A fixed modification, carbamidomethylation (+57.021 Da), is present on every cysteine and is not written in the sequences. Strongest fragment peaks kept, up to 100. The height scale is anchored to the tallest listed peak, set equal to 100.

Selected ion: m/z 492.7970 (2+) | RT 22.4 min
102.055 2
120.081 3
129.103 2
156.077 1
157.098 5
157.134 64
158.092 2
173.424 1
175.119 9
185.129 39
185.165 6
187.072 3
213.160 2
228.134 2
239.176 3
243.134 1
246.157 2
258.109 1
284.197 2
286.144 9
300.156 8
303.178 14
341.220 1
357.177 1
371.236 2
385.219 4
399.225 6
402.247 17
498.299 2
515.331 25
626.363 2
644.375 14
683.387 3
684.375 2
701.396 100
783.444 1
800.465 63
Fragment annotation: 175.119 y1 +R, 246.157 y2 +A, 303.178 y3 +G, 402.247 y4 +V, 515.331 y5 +L, 644.375 y6 +E, 701.396 y7 +G, 800.465 y8 +V, 185.129 b2 +AL, 284.197 b3 +V, 341.220 b4 +G, 158.092 y1-NH3, 385.219 y4-NH3, 626.363 y6-H2O, 683.387 y7-H2O, 684.375 y7-NH3, 783.444 y8-NH3, 157.134 a2, 129.103 internal-VG-CO, 157.098 internal-VG, 185.165 internal-LV-CO, 187.072 internal-GE, 213.160 internal-LV, 228.134 internal-VGA, 243.134 internal-EL, 300.156 internal-GEL, 399.225 internal-LVGE, 102.055 imm. E
Best hit: ALVGELVGAR (0.99)
Modified residues: none
Elemental formula: C43H77N13O13
Error: +3.1 ppm
Intensity explained: 95%
Cleavages seen: 8 of 9
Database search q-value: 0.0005
Precursor neutral mass: 983.579 Da

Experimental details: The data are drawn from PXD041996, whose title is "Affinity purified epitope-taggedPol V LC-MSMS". The origin of the sample is Arabidopsis thaliana. Experimental condition: strain: T87 cell line; material: cultured cells; genotype: stably expressing 3xFLAG-10xHis-NRPE1 and GFP; extract: anti-FLAG affinity purified Pol V complex; medium: JPL3 medium. Protease for the digest: trypsin. MS instrument: Q Exactive | fragmentation: HCD.